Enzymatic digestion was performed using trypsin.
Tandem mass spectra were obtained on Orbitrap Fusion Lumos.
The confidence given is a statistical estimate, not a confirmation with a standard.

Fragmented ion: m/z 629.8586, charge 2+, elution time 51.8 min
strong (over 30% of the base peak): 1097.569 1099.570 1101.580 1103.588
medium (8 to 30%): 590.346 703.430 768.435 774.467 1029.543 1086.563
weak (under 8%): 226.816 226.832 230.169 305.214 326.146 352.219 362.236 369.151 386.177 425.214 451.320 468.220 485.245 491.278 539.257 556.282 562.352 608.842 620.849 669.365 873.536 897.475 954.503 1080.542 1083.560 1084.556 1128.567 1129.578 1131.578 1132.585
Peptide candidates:
#1 [+304.2071]-GEVLAVGN[-17.0265]GR - moderate, 70%
Labelled peaks: 386.177: y4+, 485.245: y5+, 556.282: y6+, 669.365: y7+, 768.435: y8+, 897.475: y9+, 362.236: b1+, 491.278: b2+, 590.346: b3+, 703.430: b4+, 774.467: b5+, 873.536: b6+, 369.151: y4-NH3+, 468.220: y5-NH3+, 539.257: y6-NH3+, 562.352: a3+, 620.849: parent-H2O++, 305.214: tag ion